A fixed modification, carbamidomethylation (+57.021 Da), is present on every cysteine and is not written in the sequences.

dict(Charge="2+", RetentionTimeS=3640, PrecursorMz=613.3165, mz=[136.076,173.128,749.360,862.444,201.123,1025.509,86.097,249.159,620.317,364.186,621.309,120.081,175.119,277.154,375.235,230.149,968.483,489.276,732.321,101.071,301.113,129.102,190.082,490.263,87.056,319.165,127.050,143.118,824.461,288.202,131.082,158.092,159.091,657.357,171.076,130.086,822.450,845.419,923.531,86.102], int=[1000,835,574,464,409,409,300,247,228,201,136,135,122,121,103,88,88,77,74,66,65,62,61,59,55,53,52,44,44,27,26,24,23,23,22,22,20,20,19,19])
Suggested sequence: SLYLQMN(deam)SLR, likely, 70% or SLYLQ(deam)MNSLR, long shot, 30%
Observed mass: 1224.618 Da
What each peak is (top candidate): y1 +R at 175.119, y2 +L at 288.202, y3 +S at 375.235, y4 +N(deam) at 490.263, y5 +M at 621.309, y6 +Q at 749.360, y7 +L at 862.444, y8 +Y at 1025.509, b2 +SL at 201.123, b3 +Y at 364.186, y1-NH3 at 158.092, y7-NH3 at 845.419, a2 at 173.128, internal LY-CO at 249.159, internal LY at 277.154, immonium L/I at 86.097, immonium Q at 101.071, immonium Y at 136.076

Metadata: This sample is of Homo sapiens origin. MS2 fragmentation method: HCD.